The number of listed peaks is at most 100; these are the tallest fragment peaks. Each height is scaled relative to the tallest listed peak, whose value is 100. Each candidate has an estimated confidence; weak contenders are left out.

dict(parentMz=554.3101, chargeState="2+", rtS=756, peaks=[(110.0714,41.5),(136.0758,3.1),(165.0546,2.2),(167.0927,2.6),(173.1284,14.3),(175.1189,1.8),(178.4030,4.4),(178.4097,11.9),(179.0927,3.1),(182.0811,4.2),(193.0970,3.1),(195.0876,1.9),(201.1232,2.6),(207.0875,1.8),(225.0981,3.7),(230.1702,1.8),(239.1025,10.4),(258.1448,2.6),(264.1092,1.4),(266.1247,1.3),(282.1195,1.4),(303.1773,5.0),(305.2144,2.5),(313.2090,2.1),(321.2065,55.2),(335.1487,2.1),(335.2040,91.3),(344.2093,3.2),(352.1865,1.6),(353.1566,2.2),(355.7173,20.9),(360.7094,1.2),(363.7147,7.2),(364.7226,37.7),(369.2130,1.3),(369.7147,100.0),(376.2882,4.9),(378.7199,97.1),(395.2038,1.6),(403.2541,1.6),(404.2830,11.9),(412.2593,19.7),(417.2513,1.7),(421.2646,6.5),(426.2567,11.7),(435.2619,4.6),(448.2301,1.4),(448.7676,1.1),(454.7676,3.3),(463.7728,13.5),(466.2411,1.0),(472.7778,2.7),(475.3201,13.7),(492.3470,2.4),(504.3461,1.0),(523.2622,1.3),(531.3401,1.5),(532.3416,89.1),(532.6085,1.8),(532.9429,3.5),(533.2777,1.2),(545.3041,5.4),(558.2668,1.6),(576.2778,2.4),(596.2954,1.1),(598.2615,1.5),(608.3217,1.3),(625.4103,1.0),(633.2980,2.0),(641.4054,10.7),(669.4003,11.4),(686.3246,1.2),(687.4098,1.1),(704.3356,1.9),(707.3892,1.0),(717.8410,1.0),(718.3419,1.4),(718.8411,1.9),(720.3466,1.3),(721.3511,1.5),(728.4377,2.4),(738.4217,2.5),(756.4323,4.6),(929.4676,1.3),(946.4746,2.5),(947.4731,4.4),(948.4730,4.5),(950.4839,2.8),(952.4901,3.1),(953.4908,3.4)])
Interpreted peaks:
- y1, 182.0811
- y2, 239.1025
- y3, 352.1865
- y5, 576.2778
- y6, 633.2980
- y7, 704.3356
- b1, 404.2830
- b2, 475.3201
- b3, 532.3416
- b4, 669.4003
- b4++, 335.2040
- b5, 756.4323
- b5++, 378.7199
- b6++, 435.2619
- b7++, 463.7728
- y5-H2O, 558.2668
- y7-H2O, 686.3246
- b5-H2O, 738.4217
- b5-H2O++, 369.7147
- b6-H2O++, 426.2567
- b7-H2O++, 454.7676
- a1, 376.2882
- a3, 504.3461
- a4, 641.4054
- a5, 728.4377
- precursor-H2O++, 545.3041
- int. GH-CO, 167.0927
- int. SL-CO, 173.1284
- int. GH, 195.0876
- int. SL, 201.1232
- int. HS-H2O, 207.0875
- int. HS, 225.0981
- int. SLG, 258.1448
- int. GHS-H2O, 264.1092
- int. AGH, 266.1247
- int. GHS, 282.1195
- int. AGHS, 353.1566
- int. GHSL, 395.2038
- imm. H, 110.0714
- imm. Y, 136.0758
- intact tag, 305.2144
Match: [TMTpro]-VAGHSLGY
How sure: 0.99
Competing matches: -
Formula: C44[13C]7H79N11[15N]2O14; Calculated monoisotopic mass: 1106.6045 Da; Precursor mass error: +1.0 ppm; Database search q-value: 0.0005; Taxon: Homo sapiens; Residues whose order the peaks leave open: none

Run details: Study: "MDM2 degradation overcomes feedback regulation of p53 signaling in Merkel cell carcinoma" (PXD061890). Sample origin: Homo sapiens. Protease for the digest: trypsin. Spectra were recorded on Orbitrap Fusion Lumos using HCD fragmentation.